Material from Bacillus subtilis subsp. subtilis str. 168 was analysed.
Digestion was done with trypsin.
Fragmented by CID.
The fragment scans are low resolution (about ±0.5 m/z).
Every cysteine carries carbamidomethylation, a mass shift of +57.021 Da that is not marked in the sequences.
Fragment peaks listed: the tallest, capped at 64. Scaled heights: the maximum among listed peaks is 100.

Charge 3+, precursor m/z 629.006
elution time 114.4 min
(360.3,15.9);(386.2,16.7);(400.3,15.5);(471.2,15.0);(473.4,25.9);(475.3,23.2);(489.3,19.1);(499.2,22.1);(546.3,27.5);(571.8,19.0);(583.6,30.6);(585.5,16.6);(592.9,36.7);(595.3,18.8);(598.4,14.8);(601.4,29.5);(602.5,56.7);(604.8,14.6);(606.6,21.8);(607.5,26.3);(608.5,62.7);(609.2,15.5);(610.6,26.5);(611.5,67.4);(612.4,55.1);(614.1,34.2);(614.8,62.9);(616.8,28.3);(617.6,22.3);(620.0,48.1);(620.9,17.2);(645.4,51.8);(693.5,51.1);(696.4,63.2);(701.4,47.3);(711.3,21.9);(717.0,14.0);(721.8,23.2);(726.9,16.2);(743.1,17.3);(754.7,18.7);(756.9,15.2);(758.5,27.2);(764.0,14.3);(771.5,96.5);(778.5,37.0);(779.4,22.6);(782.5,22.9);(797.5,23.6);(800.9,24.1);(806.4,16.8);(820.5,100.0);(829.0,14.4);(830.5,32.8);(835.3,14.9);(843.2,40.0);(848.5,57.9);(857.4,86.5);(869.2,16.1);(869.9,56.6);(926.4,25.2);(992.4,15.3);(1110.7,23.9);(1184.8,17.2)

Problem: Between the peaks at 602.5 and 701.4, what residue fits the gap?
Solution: With a residue mass of 99.1, valine (V) matches the gap of 98.9.

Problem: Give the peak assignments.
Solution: 473.4 = y4+, 602.5 = y5+ +E, 701.4 = y6+ +V, 830.5 = y7+ +E, 595.3 = y10++ +TEE, 800.9 = y14++, 857.4 = y15++ +I, 696.4 = b6+, 797.5 = b7+ +T, 592.9 = b10++ +EEE, 764.0 = b13++ +VEN, 820.5 = b14++ +I, 869.9 = b15++ +V

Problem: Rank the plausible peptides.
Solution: [+43.0058]-QIARALTEEEVENIVK
Probability: 90%

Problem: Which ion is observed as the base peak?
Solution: You are looking at b14++ at m/z 820.5, which corresponds to the first 14 residues (QIARALTEEEVENI), charge 2+.